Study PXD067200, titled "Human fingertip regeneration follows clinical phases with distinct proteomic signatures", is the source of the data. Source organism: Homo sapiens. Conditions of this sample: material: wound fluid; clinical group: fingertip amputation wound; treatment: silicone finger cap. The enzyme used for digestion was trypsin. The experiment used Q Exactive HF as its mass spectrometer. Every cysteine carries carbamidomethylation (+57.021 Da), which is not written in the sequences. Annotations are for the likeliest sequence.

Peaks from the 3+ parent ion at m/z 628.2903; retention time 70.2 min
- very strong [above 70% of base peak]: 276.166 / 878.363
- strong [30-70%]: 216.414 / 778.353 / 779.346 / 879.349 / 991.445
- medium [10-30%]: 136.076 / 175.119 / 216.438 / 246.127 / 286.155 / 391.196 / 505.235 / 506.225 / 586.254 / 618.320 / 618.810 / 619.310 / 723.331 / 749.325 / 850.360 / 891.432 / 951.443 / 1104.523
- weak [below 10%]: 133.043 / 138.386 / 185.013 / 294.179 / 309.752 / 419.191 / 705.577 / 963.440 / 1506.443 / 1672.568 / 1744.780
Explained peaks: 175.119: y1 +R | 276.166: y2 +T | 391.196: y3 +N[+0.9840] | 506.225: y4 +D | 619.310: y5 +L | 779.346: y6 +C | 586.254: b5 | 749.325: b6 +Y | 878.363: b7 +E | 991.445: b8 +L | 1104.523: b9 +L | 133.043: imm C(cam) | 136.076: imm Y
Putative peptide: ADRDQYELLCLDN[+0.9840]TR
Estimated confidence: 98%
Modifications: deamidation on N13
Elemental formula: C77H123N23O30S
Theoretical neutral mass: 1881.8527 Da
Intensity explained: 54%
Backbone bonds with an ion: 10 of 14
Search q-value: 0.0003